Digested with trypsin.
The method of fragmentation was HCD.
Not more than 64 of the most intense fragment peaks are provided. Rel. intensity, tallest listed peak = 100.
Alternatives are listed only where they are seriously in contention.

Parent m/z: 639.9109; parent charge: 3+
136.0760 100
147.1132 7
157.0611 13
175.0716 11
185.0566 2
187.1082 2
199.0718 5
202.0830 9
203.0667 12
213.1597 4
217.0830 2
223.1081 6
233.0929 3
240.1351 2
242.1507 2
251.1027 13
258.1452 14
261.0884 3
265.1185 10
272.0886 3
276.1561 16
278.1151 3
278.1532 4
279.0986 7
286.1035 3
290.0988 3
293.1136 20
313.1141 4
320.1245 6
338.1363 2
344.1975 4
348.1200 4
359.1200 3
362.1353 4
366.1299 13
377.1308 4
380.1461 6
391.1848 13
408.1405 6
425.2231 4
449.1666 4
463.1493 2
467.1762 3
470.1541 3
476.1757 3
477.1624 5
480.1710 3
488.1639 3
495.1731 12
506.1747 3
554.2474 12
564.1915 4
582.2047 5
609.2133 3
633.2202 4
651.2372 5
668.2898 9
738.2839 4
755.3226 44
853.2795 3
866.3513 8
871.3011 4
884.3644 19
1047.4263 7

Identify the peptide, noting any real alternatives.
SDYESSSDYESNYDEK
Est. probability: 0.99
Close rivals: none

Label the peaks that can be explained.
imm(Y) 136.08
y1 147.11
a2 175.07
b2-H2O 185.06
int(ES-H2O) 199.07
int(SN) 202.08
b2 203.07
int(ES) 217.08
int(DY-CO) 251.10
y2-H2O 258.15
int(YE-CO) 265.12
int(SSD-H2O) 272.09
y2 276.16
int(NY) 278.12
int(DY) 279.10
int(SSD) 290.10
int(YE) 293.11
a3 338.14
b3-H2O 348.12
int(YES-H2O) 362.14
b3 366.13
int(SSSD) 377.13
int(YES) 380.15
y3 391.18
int(DYE) 408.14
a4 467.18
b4-H2O 477.16
int(SNYD) 480.17
b4 495.17
y4 554.25
b5-H2O 564.19
b5 582.20
y5 668.29
y6 755.32
b8-H2O 853.28
y7-H2O 866.35
b8 871.30
y7 884.36
y8 1047.43

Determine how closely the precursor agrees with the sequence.
Calculation gives m/z 639.9097, hence an error of +1.9 ppm.

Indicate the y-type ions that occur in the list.
y1, y2, y3, y4, y5, y6, y7 and y8.